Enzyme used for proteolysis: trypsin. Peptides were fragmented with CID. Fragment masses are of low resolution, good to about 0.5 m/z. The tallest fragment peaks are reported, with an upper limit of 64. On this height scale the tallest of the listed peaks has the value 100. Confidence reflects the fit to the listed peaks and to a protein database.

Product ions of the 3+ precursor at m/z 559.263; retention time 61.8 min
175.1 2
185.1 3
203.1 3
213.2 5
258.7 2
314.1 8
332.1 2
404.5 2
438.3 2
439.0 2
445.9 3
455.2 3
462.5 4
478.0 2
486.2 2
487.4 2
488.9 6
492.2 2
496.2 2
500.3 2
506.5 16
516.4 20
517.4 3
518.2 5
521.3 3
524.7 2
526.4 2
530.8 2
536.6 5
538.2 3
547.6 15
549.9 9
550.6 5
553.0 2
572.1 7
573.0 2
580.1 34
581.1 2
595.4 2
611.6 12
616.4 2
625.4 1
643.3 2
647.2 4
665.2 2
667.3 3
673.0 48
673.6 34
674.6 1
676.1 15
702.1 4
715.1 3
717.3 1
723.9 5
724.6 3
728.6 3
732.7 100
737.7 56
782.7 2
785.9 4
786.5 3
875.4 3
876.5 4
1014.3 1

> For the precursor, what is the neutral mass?
Neutral mass = 3 × (m/z − 1.00728) = 1674.767 Da.

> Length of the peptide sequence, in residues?
Length: 14 residues.

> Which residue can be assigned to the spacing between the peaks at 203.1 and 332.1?
gap=129.0; residue=glutamate (E); residue mass=129.0

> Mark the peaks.
175.1 -> a2; 185.1 -> b2-H2O; 203.1 -> b2; 314.1 -> b3-H2O; 332.1 -> b3; 500.3 -> b4-H2O; 506.5 -> y9++; 516.4 -> y5; 517.4 -> y5 13C; 518.2 -> b4; 580.1 -> y10++; 647.2 -> b5-H2O; 673.0 -> y11++; 737.7 -> y12++

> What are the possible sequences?
DSEWFGFYKPGQSK, 99%

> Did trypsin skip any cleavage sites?
None were missed.

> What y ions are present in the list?
y5, y9, y10, y11 and y12.

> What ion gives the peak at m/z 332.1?
m/z 332.1 corresponds to b3, i.e. the first 3 residues (DSE), charge 1+.